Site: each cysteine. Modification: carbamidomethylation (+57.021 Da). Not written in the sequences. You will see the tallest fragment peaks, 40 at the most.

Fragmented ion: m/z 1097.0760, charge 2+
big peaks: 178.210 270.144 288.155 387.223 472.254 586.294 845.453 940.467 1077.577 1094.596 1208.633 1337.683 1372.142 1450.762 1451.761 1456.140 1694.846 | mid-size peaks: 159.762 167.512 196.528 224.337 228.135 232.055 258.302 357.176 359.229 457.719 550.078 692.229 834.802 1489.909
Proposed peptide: SSIVLNEIENPALNINSTHK [high, 90%]
Modifications: none
Calculated mass: 2192.1437 Da
Mass error: -2.9 ppm
Matched intensity: 59%
Cleavages seen: 8 of 19
What each peak is: [(228.135, "internal LN"), (270.144, "b3-H2O"), (288.155, "b3"), (357.176, "internal LNE"), (359.229, "a4"), (387.223, "b4"), (472.254, "y4"), (586.294, "y5"), (1077.577, "y10-NH3"), (1094.596, "y10"), (1208.633, "y11"), (1337.683, "y12"), (1450.762, "y13"), (1451.761, "y13 M+1")]

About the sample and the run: Species sampled: Flavobacterium johnsoniae UW101. Experimental condition: strain: UW101; extract: SDS-PAGE gel bands, trypsin digest. The digest was prepared with trypsin. The measurements were made on Orbitrap Fusion Lumos.